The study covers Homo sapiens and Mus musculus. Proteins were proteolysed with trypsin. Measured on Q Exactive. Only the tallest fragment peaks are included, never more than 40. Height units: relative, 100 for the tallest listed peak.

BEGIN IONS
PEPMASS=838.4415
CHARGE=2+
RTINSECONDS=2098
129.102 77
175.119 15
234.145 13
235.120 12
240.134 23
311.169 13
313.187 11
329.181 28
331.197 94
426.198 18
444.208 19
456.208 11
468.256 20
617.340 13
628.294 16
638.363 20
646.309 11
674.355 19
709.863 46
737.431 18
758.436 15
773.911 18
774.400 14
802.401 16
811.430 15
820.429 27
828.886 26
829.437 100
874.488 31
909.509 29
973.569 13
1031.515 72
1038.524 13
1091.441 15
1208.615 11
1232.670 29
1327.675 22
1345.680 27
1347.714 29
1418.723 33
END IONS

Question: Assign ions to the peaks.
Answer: 129.102: y1-H2O, 234.145: y2, 235.120: internal-HP, 240.134: b2-H2O, 311.169: b3-H2O, 313.187: y3-H2O, 329.181: b3, 331.197: y3, 426.198: b4-H2O, 444.208: b4, 468.256: y4, 638.363: y6, 674.355: y13²⁺, 709.863: y14²⁺, 737.431: y7, 773.911: y15²⁺, 774.400: a8, 802.401: b8, 829.437: prec-H2O²⁺, 874.488: y8, 973.569: y9, 1038.524: b10, 1208.615: b12, 1232.670: y12, 1327.675: b13-H2O, 1345.680: b13, 1347.714: y13, 1418.723: y14

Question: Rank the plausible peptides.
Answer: EKAN(+0.98)GTTVHVGIHPSK (prob. 99%)

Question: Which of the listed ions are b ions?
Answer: b3, b4, b8, b10, b12 and b13.

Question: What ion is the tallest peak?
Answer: Assignment for m/z 829.437: prec-H2O²⁺, i.e. the whole peptide after loss of water.